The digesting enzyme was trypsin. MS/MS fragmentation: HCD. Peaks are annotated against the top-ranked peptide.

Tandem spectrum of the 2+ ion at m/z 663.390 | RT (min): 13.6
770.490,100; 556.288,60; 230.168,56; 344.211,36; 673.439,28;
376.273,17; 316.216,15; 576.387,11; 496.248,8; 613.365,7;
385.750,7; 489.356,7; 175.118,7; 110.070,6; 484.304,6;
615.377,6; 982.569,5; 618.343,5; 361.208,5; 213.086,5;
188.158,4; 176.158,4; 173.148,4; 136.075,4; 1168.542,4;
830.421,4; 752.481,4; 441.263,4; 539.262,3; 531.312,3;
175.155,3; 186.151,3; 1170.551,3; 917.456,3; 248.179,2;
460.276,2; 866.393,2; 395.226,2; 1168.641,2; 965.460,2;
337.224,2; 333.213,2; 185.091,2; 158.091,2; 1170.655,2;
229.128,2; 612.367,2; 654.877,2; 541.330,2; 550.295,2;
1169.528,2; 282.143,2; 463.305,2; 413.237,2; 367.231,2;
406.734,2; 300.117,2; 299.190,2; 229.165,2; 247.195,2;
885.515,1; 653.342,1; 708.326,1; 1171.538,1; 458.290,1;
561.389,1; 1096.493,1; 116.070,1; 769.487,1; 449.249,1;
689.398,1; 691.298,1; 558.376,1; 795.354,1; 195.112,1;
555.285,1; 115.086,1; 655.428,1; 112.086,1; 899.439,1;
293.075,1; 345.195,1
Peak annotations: 376.273 (y1) | 489.356 (y2) | 576.387 (y3) | 673.439 (y4) | 337.224 (y4^2) | 770.490 (y5) | 385.750 (y5^2) | 885.515 (y6) | 982.569 (y7) | 344.211 (b1) | 441.263 (b2) | 556.288 (b3) | 653.342 (b4) | 558.376 (y3-18) | 655.428 (y4-18) | 752.481 (y5-18) | 539.262 (b3-17) | 316.216 (a1) | 654.877 (precursor-17^2) | 185.091 (internal PS) | 195.112 (internal PP) | 213.086 (internal PD) | 282.143 (internal PPS) | 395.226 (internal PPSL) | 230.168 (whole tag)
Suggested sequence: [TMT6plex]-NPDPPSLK[TMT6plex] (confidence 0.99)
Chemical formula: C54[13C]8H102N12[15N]2O17
Explained intensity: 71%
Backbone bonds with an ion: 7 of 7
Precursor neutral mass: 1324.765 Da